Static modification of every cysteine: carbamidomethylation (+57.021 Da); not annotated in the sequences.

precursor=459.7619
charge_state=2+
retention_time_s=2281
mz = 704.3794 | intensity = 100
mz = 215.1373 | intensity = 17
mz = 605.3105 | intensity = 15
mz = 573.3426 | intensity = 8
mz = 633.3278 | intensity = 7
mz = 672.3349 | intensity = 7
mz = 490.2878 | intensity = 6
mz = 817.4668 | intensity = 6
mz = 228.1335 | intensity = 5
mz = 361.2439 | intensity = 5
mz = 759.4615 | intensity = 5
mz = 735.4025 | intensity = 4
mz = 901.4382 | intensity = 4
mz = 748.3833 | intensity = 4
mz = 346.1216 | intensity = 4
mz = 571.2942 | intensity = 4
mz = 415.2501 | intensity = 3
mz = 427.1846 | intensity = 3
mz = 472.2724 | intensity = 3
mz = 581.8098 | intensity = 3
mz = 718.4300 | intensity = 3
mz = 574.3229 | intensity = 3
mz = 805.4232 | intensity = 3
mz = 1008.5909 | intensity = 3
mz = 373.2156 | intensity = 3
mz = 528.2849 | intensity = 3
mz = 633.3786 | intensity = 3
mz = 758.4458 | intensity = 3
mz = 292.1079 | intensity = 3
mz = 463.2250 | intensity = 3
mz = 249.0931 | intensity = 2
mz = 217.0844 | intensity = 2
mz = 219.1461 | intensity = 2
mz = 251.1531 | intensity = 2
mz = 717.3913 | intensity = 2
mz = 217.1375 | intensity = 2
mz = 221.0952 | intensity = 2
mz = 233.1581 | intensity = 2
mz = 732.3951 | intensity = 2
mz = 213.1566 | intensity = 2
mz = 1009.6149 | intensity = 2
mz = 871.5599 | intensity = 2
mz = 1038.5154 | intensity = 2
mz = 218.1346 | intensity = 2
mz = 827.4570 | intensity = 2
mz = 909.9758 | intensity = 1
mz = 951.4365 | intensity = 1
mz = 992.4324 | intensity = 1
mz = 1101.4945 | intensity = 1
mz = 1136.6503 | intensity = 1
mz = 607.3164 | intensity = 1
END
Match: TLVDETLK
Match confidence: high
Next best: nothing close
PTMs: none | Molecular formula: C40H71N9O15 | Monoisotopic mass: 917.5070 Da | Share of listed intensity explained: 55%
Peak labels: y3 at 361.2439, y4 at 490.2878, y5 at 605.3105, y6 at 704.3794, y7 at 817.4668, b2 at 215.1373, y4-18 at 472.2724, internal DET at 346.1216

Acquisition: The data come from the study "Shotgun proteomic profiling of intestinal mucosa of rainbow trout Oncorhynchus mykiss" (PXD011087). Sample organism: Oncorhynchus mykiss. Posterior intestinal mucosa scraped, pooled from 3 fish, lysed in urea/thiourea/CHAPS buffer, FASP digestion with trypsin/Lys-C, iRT peptides spiked; microflow C18 LC on TripleTOF 5600+, information-dependent acquisition (Top-40) for library, SWATH for quantification. Sample details: material: posterior intestinal mucosa; treatment: mock exposure (sterile tryptic soya broth); time: 3 days post exposure; extract: FASP tryptic digest. The peptides result from digestion with trypsin. Data were collected on TripleTOF 5600.